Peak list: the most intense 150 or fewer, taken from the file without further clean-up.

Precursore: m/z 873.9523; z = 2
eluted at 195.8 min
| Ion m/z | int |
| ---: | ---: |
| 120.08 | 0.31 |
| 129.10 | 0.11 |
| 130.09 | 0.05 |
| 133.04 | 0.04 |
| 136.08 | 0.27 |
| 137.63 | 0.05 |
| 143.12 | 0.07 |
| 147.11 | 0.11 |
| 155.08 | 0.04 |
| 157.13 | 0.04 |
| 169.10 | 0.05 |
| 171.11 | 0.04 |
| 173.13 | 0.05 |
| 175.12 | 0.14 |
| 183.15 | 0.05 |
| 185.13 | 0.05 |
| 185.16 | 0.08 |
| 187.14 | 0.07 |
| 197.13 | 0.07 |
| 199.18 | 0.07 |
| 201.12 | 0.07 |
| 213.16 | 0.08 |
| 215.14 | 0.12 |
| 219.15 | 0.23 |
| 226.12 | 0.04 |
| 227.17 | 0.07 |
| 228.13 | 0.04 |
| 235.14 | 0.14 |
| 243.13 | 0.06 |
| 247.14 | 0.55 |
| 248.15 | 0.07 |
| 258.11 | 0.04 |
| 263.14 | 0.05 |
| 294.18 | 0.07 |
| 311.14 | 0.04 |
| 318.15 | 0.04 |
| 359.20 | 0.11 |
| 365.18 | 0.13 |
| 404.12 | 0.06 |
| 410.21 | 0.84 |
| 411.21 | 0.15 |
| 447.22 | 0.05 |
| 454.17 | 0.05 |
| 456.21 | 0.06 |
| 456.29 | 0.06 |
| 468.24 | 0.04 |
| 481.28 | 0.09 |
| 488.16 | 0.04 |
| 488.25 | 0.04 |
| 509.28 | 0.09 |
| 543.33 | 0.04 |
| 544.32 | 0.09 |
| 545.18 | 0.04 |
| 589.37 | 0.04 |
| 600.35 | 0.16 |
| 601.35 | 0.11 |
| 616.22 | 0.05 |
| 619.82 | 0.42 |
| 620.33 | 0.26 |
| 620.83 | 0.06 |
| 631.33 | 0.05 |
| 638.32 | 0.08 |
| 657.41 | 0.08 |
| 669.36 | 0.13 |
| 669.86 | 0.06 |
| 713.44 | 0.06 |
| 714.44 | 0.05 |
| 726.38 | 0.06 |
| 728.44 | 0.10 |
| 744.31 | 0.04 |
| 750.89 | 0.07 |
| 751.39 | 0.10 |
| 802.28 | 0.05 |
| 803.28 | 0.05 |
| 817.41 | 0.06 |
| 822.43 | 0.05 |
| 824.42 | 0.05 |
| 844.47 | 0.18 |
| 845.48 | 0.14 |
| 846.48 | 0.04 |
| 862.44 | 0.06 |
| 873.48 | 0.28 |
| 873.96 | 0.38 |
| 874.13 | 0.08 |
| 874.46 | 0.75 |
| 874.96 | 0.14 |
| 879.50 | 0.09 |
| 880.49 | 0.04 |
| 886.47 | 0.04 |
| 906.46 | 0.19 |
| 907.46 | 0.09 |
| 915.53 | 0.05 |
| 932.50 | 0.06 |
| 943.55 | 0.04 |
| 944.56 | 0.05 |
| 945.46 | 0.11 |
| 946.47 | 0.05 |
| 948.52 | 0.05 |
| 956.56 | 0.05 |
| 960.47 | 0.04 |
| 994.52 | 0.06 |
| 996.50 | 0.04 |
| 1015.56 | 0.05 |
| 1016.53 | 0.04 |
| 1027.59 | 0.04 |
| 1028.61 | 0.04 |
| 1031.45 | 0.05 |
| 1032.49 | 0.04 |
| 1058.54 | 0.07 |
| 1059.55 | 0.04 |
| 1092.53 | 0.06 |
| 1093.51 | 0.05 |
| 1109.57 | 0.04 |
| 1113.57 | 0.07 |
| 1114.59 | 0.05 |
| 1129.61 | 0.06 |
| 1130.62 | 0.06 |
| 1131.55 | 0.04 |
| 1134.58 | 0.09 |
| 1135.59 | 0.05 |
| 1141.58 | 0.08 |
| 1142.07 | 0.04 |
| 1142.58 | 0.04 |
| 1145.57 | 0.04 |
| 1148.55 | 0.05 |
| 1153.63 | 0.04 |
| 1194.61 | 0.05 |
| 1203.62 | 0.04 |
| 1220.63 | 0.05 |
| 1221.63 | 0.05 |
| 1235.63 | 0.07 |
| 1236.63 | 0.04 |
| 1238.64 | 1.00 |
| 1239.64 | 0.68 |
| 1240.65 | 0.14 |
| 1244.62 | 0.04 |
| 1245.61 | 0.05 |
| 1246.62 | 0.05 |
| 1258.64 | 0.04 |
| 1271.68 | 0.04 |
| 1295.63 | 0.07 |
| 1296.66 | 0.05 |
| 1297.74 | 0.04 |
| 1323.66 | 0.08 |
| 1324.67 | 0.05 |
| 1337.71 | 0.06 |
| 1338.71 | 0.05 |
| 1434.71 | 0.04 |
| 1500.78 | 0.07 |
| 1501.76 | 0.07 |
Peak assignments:
1238.64,y_10+
410.21,b_3+
874.46,parent++ isotope
1239.64,y_10+ isotope
247.14,b_2+
619.82,y_10++
873.96,parent++
120.08,immonium F
136.08,immonium Y
620.33,y_10++ isotope
219.15,a_2+
411.21,b_3+ isotope
874.96,parent++ 2nd isotope
235.14,internal YV-CO
1240.65,y_10+ 2nd isotope
669.36,y_11++
129.10,y_1-H2O+
147.11,y_1+
751.39,y_6+
481.28,a_4+
509.28,b_4+
879.50,y_7+
1141.58,y_9+
638.32,y_5+
248.15,b_2+ isotope
197.13,internal VP
201.12,internal LS
294.18,y_2+
1500.78,y_12+
750.89,y_12++
620.83,y_10++ 2nd isotope
669.86,y_11++ isotope
1337.71,y_11+
994.52,y_8+
173.13,internal LS-CO
263.14,internal YV
1338.71,y_11+ isotope
824.42,y_13++
130.09,y_1-NH3+
1221.63,y_10-H2O+ isotope
1220.63,y_10-H2O+
311.14,internal FY
258.11,internal EQ
1142.58,y_9+ isotope
880.49,y_7+ isotope
Proposed sequence: VFYVPFDKLSEQFK
Probability: 90%
Chemical formula: C86H123N17O22
Calculated mass: 1745.9029 Da
Share of listed intensity explained: 56%
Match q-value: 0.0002

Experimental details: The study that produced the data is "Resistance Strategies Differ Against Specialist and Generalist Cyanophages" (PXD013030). Conditions of this sample: organism: Synechococcus; treatment: uninfected. The enzyme used for digestion was trypsin. Acquired on Q Exactive with HCD.